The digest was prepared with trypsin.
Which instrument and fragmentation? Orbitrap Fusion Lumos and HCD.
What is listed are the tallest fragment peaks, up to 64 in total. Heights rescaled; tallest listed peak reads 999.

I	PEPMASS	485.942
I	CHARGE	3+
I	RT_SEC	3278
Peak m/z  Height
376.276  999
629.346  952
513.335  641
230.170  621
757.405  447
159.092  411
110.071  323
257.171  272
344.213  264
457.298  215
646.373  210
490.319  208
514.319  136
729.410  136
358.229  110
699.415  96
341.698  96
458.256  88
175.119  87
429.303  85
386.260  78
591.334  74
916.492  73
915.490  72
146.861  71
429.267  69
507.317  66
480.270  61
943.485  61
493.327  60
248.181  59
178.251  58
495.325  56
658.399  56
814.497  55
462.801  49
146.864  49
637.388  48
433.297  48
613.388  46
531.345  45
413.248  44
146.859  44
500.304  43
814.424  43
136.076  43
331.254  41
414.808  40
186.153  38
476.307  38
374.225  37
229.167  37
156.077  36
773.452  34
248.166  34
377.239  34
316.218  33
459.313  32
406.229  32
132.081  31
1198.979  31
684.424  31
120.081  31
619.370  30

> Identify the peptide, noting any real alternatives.
(+229.16)-NLGDQWHK(+229.16)
Confidence in the match: very high, 99%

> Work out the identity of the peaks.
[(376.276, "y1"), (513.335, "y2"), (257.171, "y2++"), (699.415, "y3"), (344.213, "b1"), (457.298, "b2"), (514.319, "b3"), (629.346, "b4"), (757.405, "b5"), (943.485, "b6"), (495.325, "y2-H2O"), (341.698, "y3-NH3++"), (316.218, "a1"), (429.303, "a2"), (729.410, "a5"), (915.490, "a6"), (480.270, "precursor-NH3+++"), (110.071, "H immonium"), (159.092, "W immonium"), (230.170, "whole tag"), (916.492, "a6 iso1")]

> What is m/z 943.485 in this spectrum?
The signal at m/z 943.485 is annotated b6: the first 6 residues (NLGDQW), charge 1+.

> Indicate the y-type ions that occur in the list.
y1, y2 and y3.

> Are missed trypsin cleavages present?
Missed sites: 0.